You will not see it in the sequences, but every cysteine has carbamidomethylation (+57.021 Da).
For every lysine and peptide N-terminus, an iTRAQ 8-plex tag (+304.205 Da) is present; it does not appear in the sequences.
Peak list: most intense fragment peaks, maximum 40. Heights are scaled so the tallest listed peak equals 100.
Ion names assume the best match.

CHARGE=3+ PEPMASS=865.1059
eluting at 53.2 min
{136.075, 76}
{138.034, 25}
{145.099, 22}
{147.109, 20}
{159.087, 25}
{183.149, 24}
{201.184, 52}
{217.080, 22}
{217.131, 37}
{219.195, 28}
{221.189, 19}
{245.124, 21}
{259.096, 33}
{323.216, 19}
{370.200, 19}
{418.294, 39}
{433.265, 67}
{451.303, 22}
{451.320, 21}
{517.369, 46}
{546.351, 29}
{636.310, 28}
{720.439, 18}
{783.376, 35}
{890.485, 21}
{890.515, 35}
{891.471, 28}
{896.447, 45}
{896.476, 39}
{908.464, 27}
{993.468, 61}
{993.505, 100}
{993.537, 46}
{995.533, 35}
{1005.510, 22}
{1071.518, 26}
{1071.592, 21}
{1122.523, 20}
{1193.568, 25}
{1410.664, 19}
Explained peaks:
- 636.31: y5
- 896.48: y7
- 993.51: y8
- 1193.57: y10
- 433.27: b1
- 546.35: b2
- 890.49: b6-H2O
- 891.47: b6-NH3
- 136.08: Y immonium
Shortlist:
- QLSSSTYLSEAEPFLEQFGR, high, 90%
Monoisotopic mass: 2592.3015 Da
Precursor mass error: -2.2 ppm
Explained intensity: 31%
Neutral mass: 2592.296 Da

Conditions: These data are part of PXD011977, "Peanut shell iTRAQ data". The sample was taken from Arachis hypogaea. Sample details: run type: fraction series; material: shell; extract: high-pH reversed-phase peptide fraction; itraq channels: mixed treatment conditions. Cleavage enzyme: trypsin. Mass spectrometer used: TripleTOF 5600.